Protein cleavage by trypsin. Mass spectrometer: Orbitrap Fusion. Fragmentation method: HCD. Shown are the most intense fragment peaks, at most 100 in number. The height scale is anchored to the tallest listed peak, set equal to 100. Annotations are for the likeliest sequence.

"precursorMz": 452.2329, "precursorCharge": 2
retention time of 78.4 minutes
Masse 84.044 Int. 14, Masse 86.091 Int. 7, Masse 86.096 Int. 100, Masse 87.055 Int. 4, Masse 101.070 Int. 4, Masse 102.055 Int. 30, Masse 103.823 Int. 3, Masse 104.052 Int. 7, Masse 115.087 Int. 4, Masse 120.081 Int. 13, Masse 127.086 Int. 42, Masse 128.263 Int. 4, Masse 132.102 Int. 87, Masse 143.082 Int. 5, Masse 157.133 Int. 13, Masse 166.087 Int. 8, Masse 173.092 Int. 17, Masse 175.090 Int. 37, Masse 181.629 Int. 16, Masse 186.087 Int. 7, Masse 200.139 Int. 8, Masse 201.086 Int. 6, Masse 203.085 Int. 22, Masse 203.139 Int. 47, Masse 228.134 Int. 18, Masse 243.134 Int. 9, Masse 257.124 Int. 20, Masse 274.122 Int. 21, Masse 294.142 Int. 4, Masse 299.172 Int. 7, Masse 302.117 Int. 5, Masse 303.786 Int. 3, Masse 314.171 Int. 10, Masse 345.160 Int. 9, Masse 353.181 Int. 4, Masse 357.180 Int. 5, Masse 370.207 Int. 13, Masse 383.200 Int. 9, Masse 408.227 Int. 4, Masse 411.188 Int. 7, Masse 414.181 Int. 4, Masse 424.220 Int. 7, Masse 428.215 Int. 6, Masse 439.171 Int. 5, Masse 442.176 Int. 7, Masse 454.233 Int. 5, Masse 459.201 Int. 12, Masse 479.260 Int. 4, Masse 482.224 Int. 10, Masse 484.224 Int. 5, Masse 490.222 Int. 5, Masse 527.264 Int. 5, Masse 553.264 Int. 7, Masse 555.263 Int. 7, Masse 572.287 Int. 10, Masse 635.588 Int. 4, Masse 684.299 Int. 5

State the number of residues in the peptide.
It has 9 residues.

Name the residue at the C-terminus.
Leucine or isoleucine (L/I).

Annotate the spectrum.
132.102 (y1 +L) | 203.139 (y2 +A) | 203.085 (b2 +AM) | 274.122 (b3 +A) | 345.160 (b4 +A) | 459.201 (b5 +N) | 572.287 (b6 +L) | 314.171 (y3-18) | 442.176 (b5-17) | 555.263 (b6-17) | 684.299 (b7-17) | 175.090 (a2) | 115.087 (int(AA-28)) | 143.082 (int(AA)) | 173.092 (int(EA-28)) | 186.087 (int(AN)) | 200.139 (int(NL-28)) | 201.086 (int(EA)) | 228.134 (int(NL)) | 243.134 (int(LE)) | 257.124 (int(AAN)) | 299.172 (int(ANL)) | 357.180 (int(NLE)) | 370.207 (int(AANL)) | 428.215 (int(ANLE)) | 84.044 (imm E-18) | 86.096 (imm L/I) | 87.055 (imm N) | 102.055 (imm E) | 104.052 (imm M)

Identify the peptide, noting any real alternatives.
AMAANLEAL 99%